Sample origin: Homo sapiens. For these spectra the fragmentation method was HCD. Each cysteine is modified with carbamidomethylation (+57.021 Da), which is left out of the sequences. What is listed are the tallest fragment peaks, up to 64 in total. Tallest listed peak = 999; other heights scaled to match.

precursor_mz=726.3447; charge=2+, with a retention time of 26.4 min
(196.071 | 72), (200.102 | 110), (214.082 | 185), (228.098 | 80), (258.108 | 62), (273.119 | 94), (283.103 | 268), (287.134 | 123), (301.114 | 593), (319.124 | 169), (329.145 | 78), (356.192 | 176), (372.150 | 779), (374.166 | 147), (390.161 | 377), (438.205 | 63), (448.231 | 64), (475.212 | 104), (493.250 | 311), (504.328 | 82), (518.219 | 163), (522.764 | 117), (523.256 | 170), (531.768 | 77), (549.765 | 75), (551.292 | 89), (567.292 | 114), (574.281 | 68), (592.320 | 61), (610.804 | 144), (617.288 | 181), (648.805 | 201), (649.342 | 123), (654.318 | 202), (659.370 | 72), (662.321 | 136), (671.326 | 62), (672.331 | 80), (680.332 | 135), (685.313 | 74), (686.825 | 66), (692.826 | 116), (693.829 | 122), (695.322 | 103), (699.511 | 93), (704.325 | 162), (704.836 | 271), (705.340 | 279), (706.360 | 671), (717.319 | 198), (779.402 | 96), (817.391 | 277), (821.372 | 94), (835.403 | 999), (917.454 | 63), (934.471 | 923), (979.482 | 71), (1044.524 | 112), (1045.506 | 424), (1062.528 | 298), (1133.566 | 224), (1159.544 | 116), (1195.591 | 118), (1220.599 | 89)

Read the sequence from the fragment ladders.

Charge 2+ and m/z 726.3447 put the neutral mass of the precursor at 1450.675 Da.

y ions: C-terminus first, starting mass water plus a proton (19.018):
y(n) 356.192: +337.174 = residues left unassigned
y(n) 493.250: +137.058 = H
y(n) 592.320: +99.070 = V
y(n) 649.342: +57.022 = G
y(n) 706.360: +57.018 = G
y(n) 835.403: +129.043 = E
y(n) 934.471: +99.068 = V
y(n) 1062.528: +128.057 = Q
y(n) 1133.566: +71.038 = A
y(n) 1220.599: +87.033 = S
Step from the last y ion to MH+: 231.08 = a gap that fits A + C(+57.02) (order open)

Beginning at a proton (1.007), read the b ions from the N-terminus:
b(n) 319.124: +318.117 = residues left unassigned
b(n) 390.161: +71.037 = A
b(n) 518.219: +128.058 = Q
b(n) 617.288: +99.069 = V

What the steps support is [gap 231.08]SAQVEGGVH[gap 337.174]; they leave the rest open.

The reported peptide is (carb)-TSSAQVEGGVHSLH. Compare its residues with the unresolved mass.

The gap of 231.08 is (carb)-TS, calculated 231.086.
The gap of 337.174 is SLH, calculated 337.175.
Calculated mass 1450.680 Da; observed 1450.675 Da.

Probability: 0.99
Peak annotations: {"y(8)": 835.403, "y(9)": 934.471, "b(4)-H2O": 372.150, "y(7)": 706.360, "b(3)-H2O": 301.114, "y(10)-NH3": 1045.506, "b(4)": 390.161, "y(4)": 493.250, "y(10)": 1062.528, "y(8)-H2O": 817.391, "y(11)": 1133.566, "y(13)^2+": 654.318, "b(13)^2+": 648.805, "b(2)-H2O": 214.082, "b(6)": 617.288, "y(3)": 356.192, "y(10)-NH3^2+": 523.256, "b(3)": 319.124, "b(5)": 518.219, "internal SSAQ": 374.166, "y(12)^2+": 610.804, "internal SAQ": 287.134, "y(6)": 649.342, "y(10)-H2O^2+": 522.764, "y(11)^2+": 567.292, "y(10)-H2O": 1044.524, "internal AQ": 200.102, "y(12)": 1220.599, "y(10)^2+": 531.768, "y(5)": 592.320}